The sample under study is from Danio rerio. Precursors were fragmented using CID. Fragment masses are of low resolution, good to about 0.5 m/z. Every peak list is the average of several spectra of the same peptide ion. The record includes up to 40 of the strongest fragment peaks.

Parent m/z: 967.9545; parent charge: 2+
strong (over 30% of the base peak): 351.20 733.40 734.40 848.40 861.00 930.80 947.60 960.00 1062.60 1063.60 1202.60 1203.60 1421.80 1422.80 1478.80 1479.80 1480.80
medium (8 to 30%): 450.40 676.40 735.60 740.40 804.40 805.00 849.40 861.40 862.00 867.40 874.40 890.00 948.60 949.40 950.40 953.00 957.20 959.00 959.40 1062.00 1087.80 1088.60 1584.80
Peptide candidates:
  VDIEGPDFDVDGPEVGFK (very strong, 99%)
Modifications: none | Calculated mass: 1933.8945 Da | Backbone bonds with an ion: 11 of 17
Annotated peaks:
ion	m/z
y3 +GFK	351.20
y4 +V	450.40
y6 +PE	676.40
y7 +G	733.40
y8 +D	848.40
y9 +V	947.60
y10 +D	1062.60
y13 +PDF	1421.80
y14 +G	1478.80
y15++ +E	804.40
y16++ +I	861.00
b11	1202.60
b15	1584.80
precursor-H2O++	959.00
y7 13C	734.40
y8 13C	849.40
y9 13C	948.60
y10 13C	1063.60
y13 13C	1422.80
y14 13C	1479.80